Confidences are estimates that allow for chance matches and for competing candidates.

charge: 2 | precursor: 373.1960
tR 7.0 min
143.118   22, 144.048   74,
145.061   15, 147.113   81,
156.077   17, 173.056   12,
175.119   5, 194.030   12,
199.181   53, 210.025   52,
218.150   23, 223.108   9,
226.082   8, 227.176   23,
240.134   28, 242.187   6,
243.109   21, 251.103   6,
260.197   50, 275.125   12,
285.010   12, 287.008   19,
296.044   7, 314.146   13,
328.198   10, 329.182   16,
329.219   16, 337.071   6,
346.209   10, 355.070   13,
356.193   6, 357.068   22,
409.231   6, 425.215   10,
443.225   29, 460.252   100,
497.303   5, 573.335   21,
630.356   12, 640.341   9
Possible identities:
1) DGLNQAK (very strong)
PTMs: none; Chemical formula: C30H52N10O12; Precursor error: +1.1 ppm; Backbone bonds with an ion: 6 of 6
Identified fragments:
a2+ 145.06
y1+ 147.11
b2+ 173.06
y2+ 218.15
internal NQA 314.15
y3-H2O+ 328.20
y3-NH3+ 329.18
y3+ 346.21
internal LNQ 356.19
y4-NH3+ 443.23
y4+ 460.25
y5+ 573.34
y6+ 630.36

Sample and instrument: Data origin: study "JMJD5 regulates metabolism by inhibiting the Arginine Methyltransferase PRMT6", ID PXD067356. Species in the dataset: Homo sapiens and Mus musculus. Conditions of this sample: genotype: JMJD5 wild type. Cleavage enzyme: trypsin. The measurements used Orbitrap Fusion Lumos as the mass spectrometer and HCD for fragmentation.